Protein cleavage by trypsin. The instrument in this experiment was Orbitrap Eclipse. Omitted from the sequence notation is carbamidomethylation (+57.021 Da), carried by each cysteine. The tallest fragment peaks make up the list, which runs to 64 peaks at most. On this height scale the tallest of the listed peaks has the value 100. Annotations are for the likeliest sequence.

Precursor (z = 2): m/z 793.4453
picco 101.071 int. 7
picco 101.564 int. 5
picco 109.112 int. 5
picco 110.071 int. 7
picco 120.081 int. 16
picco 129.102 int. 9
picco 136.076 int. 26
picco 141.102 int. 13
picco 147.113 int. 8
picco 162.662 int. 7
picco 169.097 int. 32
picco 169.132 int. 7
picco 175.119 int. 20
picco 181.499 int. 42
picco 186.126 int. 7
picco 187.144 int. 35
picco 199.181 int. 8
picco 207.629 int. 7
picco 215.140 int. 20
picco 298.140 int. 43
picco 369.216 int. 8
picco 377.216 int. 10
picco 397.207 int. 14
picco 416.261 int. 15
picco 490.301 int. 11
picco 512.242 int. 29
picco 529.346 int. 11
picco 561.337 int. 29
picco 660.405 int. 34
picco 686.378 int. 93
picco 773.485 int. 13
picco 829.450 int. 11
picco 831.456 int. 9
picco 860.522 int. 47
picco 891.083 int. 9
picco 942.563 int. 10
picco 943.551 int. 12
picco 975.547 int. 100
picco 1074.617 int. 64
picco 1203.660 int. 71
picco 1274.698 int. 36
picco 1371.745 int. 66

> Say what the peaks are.
175.12 [y1], 377.22 [y3], 490.30 [y4], 561.34 [y5], 660.41 [y6], 773.49 [y7], 860.52 [y8], 975.55 [y9], 1074.62 [y10], 1203.66 [y11], 1274.70 [y12], 1371.75 [y13], 686.38 [y13++], 215.14 [b2], 187.14 [a2], 141.10 [PA-CO internal], 169.10 [PA internal], 298.14 [PAE internal], 397.21 [PAEV internal]

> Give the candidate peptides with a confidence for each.
TLPAEVDSLVALTTR - confident, 99%

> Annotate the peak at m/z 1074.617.
At m/z 1074.617: y10, corresponding to the last 10 residues (VDSLVALTTR), charge 1+.